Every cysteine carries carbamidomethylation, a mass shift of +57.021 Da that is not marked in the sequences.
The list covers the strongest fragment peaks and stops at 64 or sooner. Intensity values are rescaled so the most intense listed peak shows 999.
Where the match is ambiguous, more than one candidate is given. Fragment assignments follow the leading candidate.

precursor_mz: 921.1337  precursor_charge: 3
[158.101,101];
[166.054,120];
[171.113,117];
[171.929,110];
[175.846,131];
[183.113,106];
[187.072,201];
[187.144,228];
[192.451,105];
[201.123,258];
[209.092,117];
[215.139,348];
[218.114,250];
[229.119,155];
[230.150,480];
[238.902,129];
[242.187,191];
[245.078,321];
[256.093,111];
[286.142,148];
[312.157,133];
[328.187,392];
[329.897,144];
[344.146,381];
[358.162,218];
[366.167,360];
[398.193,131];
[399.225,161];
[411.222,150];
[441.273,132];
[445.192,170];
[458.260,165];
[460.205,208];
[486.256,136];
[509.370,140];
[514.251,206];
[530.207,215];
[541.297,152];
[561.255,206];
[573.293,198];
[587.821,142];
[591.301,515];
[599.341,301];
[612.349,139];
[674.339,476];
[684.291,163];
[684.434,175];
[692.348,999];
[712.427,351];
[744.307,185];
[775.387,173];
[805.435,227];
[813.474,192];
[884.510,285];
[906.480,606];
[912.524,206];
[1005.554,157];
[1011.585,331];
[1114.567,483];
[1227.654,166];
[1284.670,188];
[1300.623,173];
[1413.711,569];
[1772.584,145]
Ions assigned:
mz,ion
171.113,int LG
183.113,int VT-H2O
187.072,int AN[Deamidated]
201.123,int VT
215.139,y(2)-H2O
229.119,int DI
230.150,int TK
242.187,b(2)
245.078,int ED
286.142,int DLG
344.146,int N[Deamidated]DL
358.162,int IED
399.225,int LGEV
445.192,y(4)-H2O
458.260,int ITKD
460.205,int TKDD
486.256,int KIED
573.293,y(5)-H2O
591.301,y(5)
599.341,b(5)
674.339,y(6)-H2O
684.434,a(6)
692.348,y(6)
712.427,b(6)
805.435,y(7)
813.474,b(7)
884.510,b(8)
906.480,y(8)
1005.554,y(9)
1114.567,b(10)
1227.654,b(11)
1284.670,b(12)
1413.711,b(13)
ID: IKIEDITAN[Deamidated]DLGEVDEVTITKDDTL
How sure: very likely
Other possibilities: none close
PTMs: deamidation on N9; Calculated monoisotopic mass: 2760.3804 Da; Precursor error: -0.4 ppm; Matched intensity: 64%; Cleavages seen: 14 of 24; Neutral mass: 2760.379 Da; Residues the ladder does not order: I1-K2, I3-D5, N9-D10, V14-E16, K21-L25

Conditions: The sample was prepared from Caenorhabditis elegans. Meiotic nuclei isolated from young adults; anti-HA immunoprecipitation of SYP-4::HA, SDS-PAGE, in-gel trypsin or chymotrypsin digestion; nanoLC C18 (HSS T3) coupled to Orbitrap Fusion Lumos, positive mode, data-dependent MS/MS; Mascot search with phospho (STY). The sample: strain: syp-4::ha(ie29); gfp::cosa-1(meIs8); genotype: HA-tagged SYP-4, GFP-tagged COSA-1; material: meiotic nuclei from germline; time: young adult (48 hours after L1); medium: peptone-enriched nematode growth medium with E. coli OP50; treatment: bait: anti-HA antibody (SYP-4::HA); extract: anti-HA immunoprecipitation, in-gel digestion. Protease used: chymotrypsin.